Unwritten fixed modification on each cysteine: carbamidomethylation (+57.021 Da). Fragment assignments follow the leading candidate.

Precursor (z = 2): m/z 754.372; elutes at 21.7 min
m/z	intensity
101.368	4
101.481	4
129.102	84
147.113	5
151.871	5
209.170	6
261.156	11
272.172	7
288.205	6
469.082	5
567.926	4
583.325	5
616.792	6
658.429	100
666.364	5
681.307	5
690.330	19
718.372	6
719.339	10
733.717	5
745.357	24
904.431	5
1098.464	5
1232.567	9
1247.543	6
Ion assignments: y1 +K (147.113), y2 +N (261.156), y6 (718.372), y8 +DA (904.431), y11 +AEQ (1232.567), y11^2+ (616.792), y12^2+ +F (690.330), b6 (719.339), b12^2+ (681.307), y1-H2O (129.102), precursor-H2O^2+ (745.357)
Interpretation: KFAEQDAKEEANK, secure
PTMs: none
Calculated mass: 1506.7314 Da
Cleavages seen: 7 of 12
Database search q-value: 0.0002
Source protein: Peptidyl-prolyl cis-trans isomerase FKBP5 (FKBP5, Q13451)
Neutral mass: 1506.729 Da
Order taken from the database: A3-Q5, K8-A11

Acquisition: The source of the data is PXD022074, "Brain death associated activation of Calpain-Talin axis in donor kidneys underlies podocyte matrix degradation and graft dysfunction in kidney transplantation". Sampled organism(s): Homo sapiens. Sample details: run type: fraction series; material: kidney cortex biopsy, pooled; fraction: gel slice 13. The digestion used trypsin. MS used: Q Exactive HF.